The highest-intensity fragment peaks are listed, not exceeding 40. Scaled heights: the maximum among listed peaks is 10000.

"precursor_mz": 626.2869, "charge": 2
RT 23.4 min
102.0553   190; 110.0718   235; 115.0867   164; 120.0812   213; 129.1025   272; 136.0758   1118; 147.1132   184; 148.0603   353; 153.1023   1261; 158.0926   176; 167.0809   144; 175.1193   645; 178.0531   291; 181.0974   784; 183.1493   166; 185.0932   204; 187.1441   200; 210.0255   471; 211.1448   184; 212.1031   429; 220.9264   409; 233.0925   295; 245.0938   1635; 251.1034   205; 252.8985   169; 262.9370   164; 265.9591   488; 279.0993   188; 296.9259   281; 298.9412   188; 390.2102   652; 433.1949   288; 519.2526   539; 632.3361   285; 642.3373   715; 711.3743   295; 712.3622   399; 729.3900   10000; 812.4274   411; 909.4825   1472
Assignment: YDPM(ox)PLESQR (99%)
PTMs: oxidation on M4 | Chemical formula: C53H82N14O19S | Monoisotopic mass: 1250.5601 Da | Precursor mass error: -0.7 ppm | Share of listed intensity explained: 69% | Bond coverage: 6 of 9 | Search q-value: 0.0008 | Protein's organism: Mus musculus | Measured neutral mass: 1250.559 Da
Peaks accounted for:
102.0553   190 <Imm-E>; 110.0718   235 <?>; 115.0867   164 <?>; 120.0812   213 <?>; 129.1025   272 <?>; 136.0758   1118 <Imm-Y>; 147.1132   184 <?>; 148.0603   353 <?>; 153.1023   1261 <?>; 158.0926   176 <y1-17>; 167.0809   144 <?>; 175.1193   645 <y1>; 178.0531   291 <?>; 181.0974   784 <?>; 183.1493   166 <PL-28 internal>; 185.0932   204 <?>; 187.1441   200 <?>; 210.0255   471 <?>; 211.1448   184 <PL internal>; 212.1031   429 <?>; 220.9264   409 <?>; 233.0925   295 <?>; 245.0938   1635 <PM(ox) internal>; 251.1034   205 <a2>; 252.8985   169 <?>; 262.9370   164 <?>; 265.9591   488 <?>; 279.0993   188 <b2>; 296.9259   281 <?>; 298.9412   188 <?>; 390.2102   652 <y3>; 433.1949   288 <?>; 519.2526   539 <y4>; 632.3361   285 <y5>; 642.3373   715 <?>; 711.3743   295 <y6-18>; 712.3622   399 <y6-17>; 729.3900   10000 <y6>; 812.4274   411 <y7-64>; 909.4825   1472 <y8-64>

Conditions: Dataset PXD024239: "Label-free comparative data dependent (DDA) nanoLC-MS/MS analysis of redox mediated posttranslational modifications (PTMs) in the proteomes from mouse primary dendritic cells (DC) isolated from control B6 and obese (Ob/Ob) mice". The sample derives from Mus musculus. The digestion used trypsin. Acquisition was done on Q Exactive HF.